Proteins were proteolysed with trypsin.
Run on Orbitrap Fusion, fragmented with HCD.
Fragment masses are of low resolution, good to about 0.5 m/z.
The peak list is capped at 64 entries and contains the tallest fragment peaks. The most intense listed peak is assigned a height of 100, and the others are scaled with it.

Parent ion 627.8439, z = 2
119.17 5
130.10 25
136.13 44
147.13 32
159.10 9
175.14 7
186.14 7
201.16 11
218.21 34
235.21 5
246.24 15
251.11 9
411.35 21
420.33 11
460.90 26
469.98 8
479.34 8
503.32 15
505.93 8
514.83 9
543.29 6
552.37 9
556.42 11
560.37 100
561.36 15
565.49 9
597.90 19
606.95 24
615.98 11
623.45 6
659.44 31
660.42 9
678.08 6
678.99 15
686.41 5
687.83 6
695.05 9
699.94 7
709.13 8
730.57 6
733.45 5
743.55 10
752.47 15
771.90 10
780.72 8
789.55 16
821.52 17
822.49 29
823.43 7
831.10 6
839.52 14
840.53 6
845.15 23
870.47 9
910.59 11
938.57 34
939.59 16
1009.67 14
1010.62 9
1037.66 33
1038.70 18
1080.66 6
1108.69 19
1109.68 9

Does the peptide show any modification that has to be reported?
Modifications to report: none.

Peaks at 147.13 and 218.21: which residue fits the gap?
With a residue mass of 71.04, alanine (A) matches the gap of 71.08.

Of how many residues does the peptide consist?
The peptide is 12 residues long.

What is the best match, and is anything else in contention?
RQPAVAESVVAQ
How sure: 99%

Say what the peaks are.
938.57 b9; 218.21 y2; 1037.66 b10; 147.13 y1; 822.49 b8-NH3; 130.10 y1-NH3; 1108.69 b11; 1038.70 b10 M+1; 821.52 b8-H2O; 939.59 b9 M+1; 503.32 y5; 752.47 b7; 1009.67 a10; 839.52 b8; 420.33 b8++; 910.59 a9; 201.16 y2-NH3; 1109.68 b11 M+1; 552.37 b5; 469.98 b9++; 823.43 b8-NH3 M+1; 840.53 b8 M+1; 623.45 b6; 686.41 y7-NH3

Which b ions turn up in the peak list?
b5, b6, b7, b8, b9, b10 and b11.

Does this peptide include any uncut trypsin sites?
1: after R1.

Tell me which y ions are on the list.
y1, y2 and y5.

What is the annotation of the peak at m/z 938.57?
That's b9 at m/z 938.57, in other words the first 9 residues (RQPAVAESV), charge 1+.